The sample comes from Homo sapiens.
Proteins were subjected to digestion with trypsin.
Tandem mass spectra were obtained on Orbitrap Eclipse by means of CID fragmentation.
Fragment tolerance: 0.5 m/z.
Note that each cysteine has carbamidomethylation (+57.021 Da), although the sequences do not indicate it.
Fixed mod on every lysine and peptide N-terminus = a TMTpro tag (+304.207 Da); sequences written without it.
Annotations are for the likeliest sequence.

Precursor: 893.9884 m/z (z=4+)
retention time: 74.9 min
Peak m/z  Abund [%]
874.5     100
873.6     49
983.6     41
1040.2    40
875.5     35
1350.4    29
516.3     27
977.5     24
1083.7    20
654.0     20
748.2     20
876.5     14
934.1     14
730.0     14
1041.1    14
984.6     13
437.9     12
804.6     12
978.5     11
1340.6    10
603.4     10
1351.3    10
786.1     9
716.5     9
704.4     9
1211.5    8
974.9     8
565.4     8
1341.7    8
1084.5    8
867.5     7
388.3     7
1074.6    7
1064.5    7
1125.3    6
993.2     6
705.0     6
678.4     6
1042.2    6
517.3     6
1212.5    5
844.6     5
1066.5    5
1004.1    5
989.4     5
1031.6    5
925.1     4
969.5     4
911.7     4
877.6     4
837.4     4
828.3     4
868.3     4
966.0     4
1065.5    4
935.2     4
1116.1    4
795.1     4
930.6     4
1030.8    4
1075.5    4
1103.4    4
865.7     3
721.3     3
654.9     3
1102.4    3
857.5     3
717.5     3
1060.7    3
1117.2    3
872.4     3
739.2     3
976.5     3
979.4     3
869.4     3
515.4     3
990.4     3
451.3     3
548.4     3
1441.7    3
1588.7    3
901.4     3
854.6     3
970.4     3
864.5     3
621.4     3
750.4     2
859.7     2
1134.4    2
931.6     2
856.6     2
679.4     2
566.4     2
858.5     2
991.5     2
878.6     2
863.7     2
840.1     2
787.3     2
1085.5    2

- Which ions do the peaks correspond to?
  451.3 -> y(1) | 565.4 -> y(2) | 678.4 -> y(3) | 874.5 -> y(5) | 437.9 -> y(5)^2 | 654.0 -> y(6)^2 | 704.4 -> y(7)^2 | 748.2 -> y(8)^2 | 804.6 -> y(9)^2 | 911.7 -> y(11)^2 | 993.2 -> y(12)^2 | 1066.5 -> y(13)^2 | 621.4 -> b(3) | 750.4 -> b(4) | 864.5 -> b(5) | 977.5 -> b(6) | 1064.5 -> b(7) | 1211.5 -> b(8) | 1340.6 -> b(9) | 1441.7 -> b(10) | 1588.7 -> b(11) | 934.1 -> b(13)^2 | 983.6 -> b(14)^2 | 1040.2 -> b(15)^2 | 1083.7 -> b(16)^2 | 1350.4 -> b(18)^2 | 856.6 -> y(5)-H2O | 603.4 -> b(3)-H2O | 786.1 -> b(11)-H2O^2 | 566.4 -> y(2) iso1 | 679.4 -> y(3) iso1 | 875.5 -> y(5) iso1 | 978.5 -> b(6) iso1 | 1065.5 -> b(7) iso1 | 1212.5 -> b(8) iso1 | 1341.7 -> b(9) iso1

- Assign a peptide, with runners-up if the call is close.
  TSQENISFETM(+15.99)YDVLSTKPVLNK 99%

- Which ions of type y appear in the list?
  y1, y2, y3, y5, y6, y7, y8, y9, y11, y12 and y13.

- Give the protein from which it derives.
  Acid ceramidase (ASAH1, Q13510), residues 344 to 366.

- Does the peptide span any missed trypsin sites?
  No missed sites.

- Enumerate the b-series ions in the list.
  b3, b4, b5, b6, b7, b8, b9, b10, b11, b13, b14, b15, b16 and b18.